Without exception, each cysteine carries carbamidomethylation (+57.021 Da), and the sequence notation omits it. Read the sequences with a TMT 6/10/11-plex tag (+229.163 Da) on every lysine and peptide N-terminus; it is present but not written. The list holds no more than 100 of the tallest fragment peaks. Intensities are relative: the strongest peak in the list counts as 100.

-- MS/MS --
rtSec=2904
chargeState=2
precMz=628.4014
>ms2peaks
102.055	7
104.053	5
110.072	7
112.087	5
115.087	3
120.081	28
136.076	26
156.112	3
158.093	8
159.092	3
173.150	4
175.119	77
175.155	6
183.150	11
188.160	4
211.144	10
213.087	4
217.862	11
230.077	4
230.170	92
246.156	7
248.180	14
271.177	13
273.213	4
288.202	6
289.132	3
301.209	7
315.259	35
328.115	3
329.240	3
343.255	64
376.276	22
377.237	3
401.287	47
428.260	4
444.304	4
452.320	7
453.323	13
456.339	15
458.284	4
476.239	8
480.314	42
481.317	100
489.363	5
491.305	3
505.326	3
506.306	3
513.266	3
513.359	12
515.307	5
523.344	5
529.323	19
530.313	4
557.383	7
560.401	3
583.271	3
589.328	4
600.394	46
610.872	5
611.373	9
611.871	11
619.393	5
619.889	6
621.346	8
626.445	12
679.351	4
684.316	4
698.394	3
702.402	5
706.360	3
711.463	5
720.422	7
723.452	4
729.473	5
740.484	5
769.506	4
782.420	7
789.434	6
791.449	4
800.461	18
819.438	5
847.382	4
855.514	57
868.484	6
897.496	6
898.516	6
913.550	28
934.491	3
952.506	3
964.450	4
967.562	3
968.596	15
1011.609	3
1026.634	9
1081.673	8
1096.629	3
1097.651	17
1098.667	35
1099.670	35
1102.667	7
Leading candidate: IIGINDIIR [almost certain]
Chemical formula: C54[13C]4H103N14[15N]O15
Precursor mass error: +1.6 ppm
Cleavages seen: 8 of 8
Protein's organism: Rattus norvegicus
Observed mass: 1254.788 Da
Specificity: one end was not made by the enzyme
Order not fixed by the main ion series: none
Matched peaks:
112.087  imm R-NH3
158.093  y1-NH3
175.119  y1
230.170  tag ion
271.177  y2-NH3
288.202  y2
315.259  a1
343.255  b1
401.287  y3
456.339  b2
513.359  b3
619.393  prec-H2O²⁺
619.889  prec-NH3²⁺
626.445  b4
723.452  b5-NH3
740.484  b5
800.461  y7
855.514  b6
913.550  y8
968.596  b7
1081.673  b8

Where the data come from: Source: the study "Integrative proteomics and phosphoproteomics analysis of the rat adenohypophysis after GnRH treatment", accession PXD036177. Species: Rattus norvegicus. Sample details: material: adenohypophysis; multiplexed conditions: negative control and GnRH (gonadorelin) treated. Digest: trypsin. Spectra were recorded on Q Exactive HF using HCD fragmentation.